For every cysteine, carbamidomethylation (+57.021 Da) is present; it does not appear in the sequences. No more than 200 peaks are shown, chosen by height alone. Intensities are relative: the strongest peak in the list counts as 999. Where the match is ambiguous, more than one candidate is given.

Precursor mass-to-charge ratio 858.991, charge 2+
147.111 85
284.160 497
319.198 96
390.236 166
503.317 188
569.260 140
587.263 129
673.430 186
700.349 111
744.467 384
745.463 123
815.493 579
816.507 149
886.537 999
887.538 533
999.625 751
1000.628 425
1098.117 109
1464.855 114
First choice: STLTDSLIAAAGIIATAK
How sure: secure, 99%
Close rivals: none close
PTMs: none; Chemical formula: C75H133N19O26; Calculated mass: 1715.9669 Da; Share of listed intensity explained: 89%; Bond coverage: 9 of 17; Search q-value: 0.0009; Observed mass: 1715.967 Da
Annotated peaks: y1 147.111 | b3-H2O 284.160 | y3 319.198 | y4 390.236 | y5 503.317 | b6-H2O 587.263 | y7 673.430 | b7-H2O 700.349 | y8 744.467 | y9 815.493 | y10 886.537 | y10 isotope 887.538 | y11 999.625 | y11 isotope 1000.628

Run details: Sample conditions: organism: Medusavirus; material: purified virus particles; extract: whole virion proteins, tryptic digest; genome: AP018495. The peptides result from digestion with trypsin. MS/MS acquired on Q Exactive Plus.